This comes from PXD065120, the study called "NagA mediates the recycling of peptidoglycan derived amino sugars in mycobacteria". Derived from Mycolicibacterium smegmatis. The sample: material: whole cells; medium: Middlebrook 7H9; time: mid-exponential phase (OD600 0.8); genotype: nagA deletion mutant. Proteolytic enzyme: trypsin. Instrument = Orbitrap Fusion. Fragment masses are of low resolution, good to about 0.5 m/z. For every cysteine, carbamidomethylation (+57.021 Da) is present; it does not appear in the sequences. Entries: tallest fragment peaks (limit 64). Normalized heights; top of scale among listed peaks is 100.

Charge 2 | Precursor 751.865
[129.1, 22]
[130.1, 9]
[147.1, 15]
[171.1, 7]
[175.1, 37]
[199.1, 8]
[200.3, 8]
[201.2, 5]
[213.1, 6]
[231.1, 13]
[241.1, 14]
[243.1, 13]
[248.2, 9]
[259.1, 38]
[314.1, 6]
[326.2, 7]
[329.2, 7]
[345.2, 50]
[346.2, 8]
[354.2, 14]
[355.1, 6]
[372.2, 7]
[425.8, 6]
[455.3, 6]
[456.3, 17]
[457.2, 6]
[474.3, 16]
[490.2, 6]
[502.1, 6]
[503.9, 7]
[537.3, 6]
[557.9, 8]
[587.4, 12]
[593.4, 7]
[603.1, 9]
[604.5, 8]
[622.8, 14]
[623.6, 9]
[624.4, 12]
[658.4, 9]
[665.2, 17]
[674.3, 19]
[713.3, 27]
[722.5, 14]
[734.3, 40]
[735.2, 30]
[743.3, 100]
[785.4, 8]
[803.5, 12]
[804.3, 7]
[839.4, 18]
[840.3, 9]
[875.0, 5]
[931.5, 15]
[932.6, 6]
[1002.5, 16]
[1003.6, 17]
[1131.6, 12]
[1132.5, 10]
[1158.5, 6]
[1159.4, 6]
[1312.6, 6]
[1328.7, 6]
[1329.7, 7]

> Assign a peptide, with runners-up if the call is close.
EELEAKEAEEPTK
P(correct): 0.99
Also possible: -

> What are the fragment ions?
y1 at 147.1, y2 at 248.2, y3 at 345.2, y4 at 474.3, y6 at 674.3, y7 at 803.5, y8 at 931.5, y9 at 1002.5, y10 at 1131.6, y11++ at 622.8, b2 at 259.1, b3 at 372.2, b10 at 1158.5, y1-H2O at 129.1, y4-H2O at 456.3, y7-H2O at 785.4, b2-H2O at 241.1, b3-H2O at 354.2, a2 at 231.1, a12 at 1328.7, precursor-H2O++ at 743.3, y7 iso1 at 804.3, y8 iso1 at 932.6, y10 iso1 at 1132.5, b10 iso1 at 1159.4

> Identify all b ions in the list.
b2, b3 and b10.